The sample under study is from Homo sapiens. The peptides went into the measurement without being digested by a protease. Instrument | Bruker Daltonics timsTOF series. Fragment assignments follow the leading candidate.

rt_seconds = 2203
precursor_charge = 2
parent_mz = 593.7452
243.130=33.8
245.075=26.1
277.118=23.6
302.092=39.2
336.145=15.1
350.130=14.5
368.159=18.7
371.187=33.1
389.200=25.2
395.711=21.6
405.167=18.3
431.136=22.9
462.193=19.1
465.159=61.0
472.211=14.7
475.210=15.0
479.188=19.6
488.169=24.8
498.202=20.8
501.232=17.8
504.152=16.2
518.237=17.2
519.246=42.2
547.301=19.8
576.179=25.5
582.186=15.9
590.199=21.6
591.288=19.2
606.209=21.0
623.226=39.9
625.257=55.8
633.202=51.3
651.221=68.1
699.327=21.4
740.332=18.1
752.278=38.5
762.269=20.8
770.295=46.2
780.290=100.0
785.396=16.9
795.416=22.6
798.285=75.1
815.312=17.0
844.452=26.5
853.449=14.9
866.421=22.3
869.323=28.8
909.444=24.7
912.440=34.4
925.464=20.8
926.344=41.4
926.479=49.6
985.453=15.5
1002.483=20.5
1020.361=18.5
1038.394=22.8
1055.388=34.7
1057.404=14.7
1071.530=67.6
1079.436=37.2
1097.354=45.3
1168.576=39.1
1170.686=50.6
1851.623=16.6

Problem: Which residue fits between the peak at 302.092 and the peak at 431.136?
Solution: Delta = 129.044; match: glutamate (E) (residue mass 129.043).

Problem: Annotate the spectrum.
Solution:
ion	m/z
y3	389.200
y5	699.327
b3	302.092
b4	431.136
b6	651.221
b7	798.285
b8	926.344
b9	1055.388
y2-H2O	243.130
y3-H2O	371.187
y4-NH3	519.246
b6-H2O	633.202
a6	623.226
a7	770.295
int EGY	350.130
int GYF	368.159
int FQE	405.167
int DEGY	465.159

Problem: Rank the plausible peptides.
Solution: GEDEGYFQEL - 99%

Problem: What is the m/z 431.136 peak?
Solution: m/z 431.136 is due to b4, that is, the first 4 residues (GEDE), charge 1+.

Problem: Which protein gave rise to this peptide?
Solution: Nucleotide exchange factor SIL1 (SIL1, Q9H173), residues 440 to 449.

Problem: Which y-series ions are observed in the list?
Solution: y3 and y5.